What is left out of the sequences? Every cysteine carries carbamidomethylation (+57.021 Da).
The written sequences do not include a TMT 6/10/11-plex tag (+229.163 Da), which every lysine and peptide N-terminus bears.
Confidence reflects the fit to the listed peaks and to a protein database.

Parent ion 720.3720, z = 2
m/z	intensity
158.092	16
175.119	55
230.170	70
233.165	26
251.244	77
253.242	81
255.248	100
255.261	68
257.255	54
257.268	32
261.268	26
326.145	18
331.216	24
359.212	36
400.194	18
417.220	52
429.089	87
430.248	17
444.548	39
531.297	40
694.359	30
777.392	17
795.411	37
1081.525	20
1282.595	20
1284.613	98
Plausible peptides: {"EATYTVEGGQR": 0.99}
Formula: C58[13C]4H99N16[15N]O22
Matched intensity: 37%
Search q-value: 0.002
Protein: Prohibitin (A0A3Q2CXV3)
Residues: 63-73
Ion assignments:
* 158.09 = y1-NH3
* 175.12 = y1
* 230.17 = intact tag
* 331.22 = a1
* 359.21 = b1
* 400.19 = y4-NH3
* 417.22 = y4
* 430.25 = b2
* 531.30 = b3
* 694.36 = b4
* 777.39 = b5-H2O
* 795.41 = b5
* 1081.53 = y10

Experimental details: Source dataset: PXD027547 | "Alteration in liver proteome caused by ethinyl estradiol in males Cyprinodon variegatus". The sample material stems from Cyprinodon variegatus. Cleavage enzyme: trypsin. The mass spectrometer used for acquisition was LTQ Orbitrap Elite.